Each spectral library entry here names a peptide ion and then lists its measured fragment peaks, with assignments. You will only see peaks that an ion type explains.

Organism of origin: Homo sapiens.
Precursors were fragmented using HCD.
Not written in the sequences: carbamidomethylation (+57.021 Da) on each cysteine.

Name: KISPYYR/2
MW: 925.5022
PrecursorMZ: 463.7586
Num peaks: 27
136.076 5 imm. Y
158.092 1 y(1)-NH3
175.119 10 y(1)
201.124 2 internal-IS
224.176 6 b(2)-H2O
225.160 4 b(2)-NH3
233.128 2 internal-PY-CO
242.186 5 b(2)
261.124 3 internal-PY
299.653 3 y(4)++
301.223 2 a(3)
312.191 2 b(3)-NH3
321.156 3 y(2)-NH3
329.219 2 b(3)
330.144 1 internal-SPY-H2O
338.184 3 y(2)
348.154 2 internal-SPY
455.246 4 prec-NH3++
501.245 3 y(3)
511.220 2 internal-SPYY
581.271 5 y(4)-NH3
598.298 29 y(4)
667.322 6 y(5)-H2O
668.308 5 y(5)-NH3
685.330 100 y(5)
780.398 2 y(6)-H2O
798.414 36 y(6)
Assignment confidence: 99%

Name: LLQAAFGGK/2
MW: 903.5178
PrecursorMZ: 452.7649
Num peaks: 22
120.081 17 imm. F
129.102 12 y(1)-H2O
130.086 5 y(1)-NH3
147.113 9 y(1)
186.124 5 y(2)-H2O
199.180 100 a(2)
200.103 3 internal-QA
204.134 11 y(2)
227.175 17 b(2)
242.149 6 internal-LQ
261.155 40 y(3)
271.140 2 internal-QAA
313.188 2 internal-LQA
355.236 2 b(3)
390.212 2 y(4)-H2O
396.223 2 y(8)++
408.223 30 y(4)
479.261 22 y(5)
550.298 43 y(6)
661.330 59 y(7)-NH3
678.356 32 y(7)
791.436 12 y(8)
Assignment confidence: 99%

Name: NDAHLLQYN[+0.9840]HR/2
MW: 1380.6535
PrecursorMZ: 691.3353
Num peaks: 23
110.071 30 imm. H
136.075 4 imm. Y
175.119 22 y(1)
202.081 4 a(2)
209.103 9 internal-AH
223.155 7 internal-HL-CO
230.076 10 b(2)
251.150 32 internal-HL
294.167 6 y(2)-H2O
295.150 4 y(2)-NH3
301.113 6 b(3)
312.177 100 y(2)
322.186 6 internal-AHL
410.178 11 y(3)-NH3
427.203 4 y(3)
438.171 25 b(4)
523.260 6 a(5)
551.255 12 b(5)
664.339 6 b(6)
718.325 5 y(5)
831.408 17 y(6)
944.492 14 y(7)
1081.549 5 y(8)
Assignment confidence: 99%

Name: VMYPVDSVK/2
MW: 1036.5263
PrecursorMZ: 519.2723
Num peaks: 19
72.082 56 imm. V
84.082 36 imm. K-NH3
104.054 10 imm. M
129.103 40 y(1)-H2O
130.087 9 y(1)-NH3
136.076 65 imm. Y
147.113 15 y(1)
203.121 100 a(2)
231.117 49 b(2)
312.156 15 internal-PVD
322.685 17 y(6)++
333.213 8 y(3)
399.188 6 internal-PVDS
404.216 11 y(7)++
448.240 12 y(4)
547.310 7 y(5)
644.362 72 y(6)
807.424 52 y(7)
938.472 10 y(8)
Assignment confidence: 99%

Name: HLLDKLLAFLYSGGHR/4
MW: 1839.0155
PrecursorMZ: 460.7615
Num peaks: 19
110.072 45 imm. H
120.081 37 imm. F
136.076 78 imm. Y
175.119 15 y(1)
191.119 7 internal-AF-CO
219.113 6 internal-AF
223.155 24 a(2)
233.165 7 internal-FL-CO
251.150 42 b(2)
257.130 7 y(5)++
261.159 7 internal-FL
351.718 24 b(6)-H2O++
369.199 11 y(3)
426.222 62 y(4)
479.267 7 b(4)
513.254 100 y(5)
526.316 13 b(9)++
676.317 48 y(6)
789.409 12 y(7)
Assignment confidence: 99%